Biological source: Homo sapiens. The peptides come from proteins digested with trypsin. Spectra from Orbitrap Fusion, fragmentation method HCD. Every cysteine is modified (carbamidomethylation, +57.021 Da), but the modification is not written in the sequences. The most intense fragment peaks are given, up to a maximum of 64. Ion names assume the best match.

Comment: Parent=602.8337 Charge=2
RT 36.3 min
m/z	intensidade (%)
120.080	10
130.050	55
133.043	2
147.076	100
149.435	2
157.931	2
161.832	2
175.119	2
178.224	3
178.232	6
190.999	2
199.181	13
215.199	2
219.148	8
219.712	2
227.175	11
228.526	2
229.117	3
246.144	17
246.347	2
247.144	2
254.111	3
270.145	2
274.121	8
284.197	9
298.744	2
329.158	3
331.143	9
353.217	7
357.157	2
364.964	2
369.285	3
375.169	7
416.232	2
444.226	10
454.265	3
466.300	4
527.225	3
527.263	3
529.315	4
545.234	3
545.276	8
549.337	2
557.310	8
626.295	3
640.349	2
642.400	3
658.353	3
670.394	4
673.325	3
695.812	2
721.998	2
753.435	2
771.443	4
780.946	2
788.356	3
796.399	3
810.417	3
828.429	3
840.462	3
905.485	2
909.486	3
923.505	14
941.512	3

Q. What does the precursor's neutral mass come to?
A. Subtract 1.00728 from the m/z and multiply the result by 2: 1203.653 Da.

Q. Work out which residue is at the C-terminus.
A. That is glutamine (Q).

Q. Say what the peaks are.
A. 147.076 (y1 +Q), 246.144 (y2 +V), 227.175 (b2 +LL), 284.197 (b3 +G), 557.310 (b5 +IC), 670.394 (b6 +L), 771.443 (b7 +T), 130.050 (y1-NH3), 229.117 (y2-NH3), 753.435 (b7-H2O), 840.462 (b8-H2O), 941.512 (b9-H2O), 199.181 (a2), 529.315 (a5), 642.400 (a6), 274.121 (internal-IC), 331.143 (internal-GIC), 357.157 (internal-CLT-H2O), 375.169 (internal-CLT), 444.226 (internal-LGIC), 133.043 (C(cam) immonium)

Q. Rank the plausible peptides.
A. LLGICLTSTVQ (prob. 0.98)

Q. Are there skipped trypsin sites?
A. None were missed.

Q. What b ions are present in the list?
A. b2, b3, b5, b6 and b7.

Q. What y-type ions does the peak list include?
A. y1 and y2.

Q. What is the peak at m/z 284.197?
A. Ion: b3. m/z: 284.197. Corresponds to the first 3 residues (LLG), charge 1+.